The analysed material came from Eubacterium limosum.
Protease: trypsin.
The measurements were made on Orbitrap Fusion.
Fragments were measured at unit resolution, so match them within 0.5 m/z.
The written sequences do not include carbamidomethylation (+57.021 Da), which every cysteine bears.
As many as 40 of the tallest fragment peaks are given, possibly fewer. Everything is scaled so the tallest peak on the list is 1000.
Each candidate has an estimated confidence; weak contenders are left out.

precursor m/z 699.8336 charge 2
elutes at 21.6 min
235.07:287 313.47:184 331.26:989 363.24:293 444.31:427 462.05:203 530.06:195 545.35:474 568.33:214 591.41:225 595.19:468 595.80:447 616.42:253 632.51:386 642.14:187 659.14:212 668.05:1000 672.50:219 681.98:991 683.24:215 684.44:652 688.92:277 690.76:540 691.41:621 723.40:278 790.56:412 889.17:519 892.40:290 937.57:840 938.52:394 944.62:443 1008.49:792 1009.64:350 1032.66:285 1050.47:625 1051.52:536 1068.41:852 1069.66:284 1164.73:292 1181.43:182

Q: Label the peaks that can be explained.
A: y(3) 331.26; y(4) 444.31; y(5) 545.35; y(6) 616.42; y(8) 790.56; y(9) 937.57; y(10) 1008.49; y(12) 1164.73; b(2) 235.07; b(5) 462.05; b(11) 1068.41; b(11)-18 1050.47; a(4) 363.24; prec-18(2+) 690.76; y(9) 13C 938.52; y(10) 13C 1009.64

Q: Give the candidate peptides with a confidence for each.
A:
  SM[Oxidation]GVAM[Oxidation]SSATLPSK (prob. 0.99)

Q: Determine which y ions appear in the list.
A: y3, y4, y5, y6, y8, y9, y10 and y12.